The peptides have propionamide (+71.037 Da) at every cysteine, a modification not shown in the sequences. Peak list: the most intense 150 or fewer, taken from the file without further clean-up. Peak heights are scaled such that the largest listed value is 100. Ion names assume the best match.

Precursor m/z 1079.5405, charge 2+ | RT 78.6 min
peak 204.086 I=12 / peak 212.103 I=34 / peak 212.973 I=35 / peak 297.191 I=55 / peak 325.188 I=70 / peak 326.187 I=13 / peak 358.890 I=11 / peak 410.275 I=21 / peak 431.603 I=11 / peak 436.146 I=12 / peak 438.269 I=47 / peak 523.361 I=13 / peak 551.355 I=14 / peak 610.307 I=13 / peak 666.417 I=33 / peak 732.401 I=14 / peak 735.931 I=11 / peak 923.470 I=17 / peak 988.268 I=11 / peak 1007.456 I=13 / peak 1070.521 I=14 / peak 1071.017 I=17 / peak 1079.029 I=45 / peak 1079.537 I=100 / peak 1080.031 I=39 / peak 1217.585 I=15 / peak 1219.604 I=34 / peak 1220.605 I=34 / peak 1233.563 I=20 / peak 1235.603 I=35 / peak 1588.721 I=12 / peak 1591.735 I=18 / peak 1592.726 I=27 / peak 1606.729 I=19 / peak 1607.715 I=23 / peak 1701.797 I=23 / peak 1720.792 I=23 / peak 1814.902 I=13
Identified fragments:
y_7 732.401
y_11 1235.603
y_15 1607.715
y_16 +L 1720.792
b_3 +PGG 212.103
b_4 +L 325.188
b_5 +L 438.269
b_6 +L 551.355
b_10 923.470
y_11-H2O 1217.585
a_4 297.191
a_5 410.275
a_6 523.361
p-H2O++ 1070.521
p++ 1079.537
p-H2O++ M+1 1071.017
p++ M+1 1080.031
Ranked matches:
#1 PGGLLLGDEAP(+15.99)NFEANTTIGR: 0.35
Observed mass: 2157.066 Da

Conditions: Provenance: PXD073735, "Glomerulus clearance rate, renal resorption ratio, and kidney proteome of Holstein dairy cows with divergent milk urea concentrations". Material from Bos taurus was analysed. Conditions of this sample: strain: German Holstein; material: kidney cortex and medulla; medium: total mixed ration, 15% crude protein. Proteins were proteolysed with trypsin. Acquired on Q Exactive HF.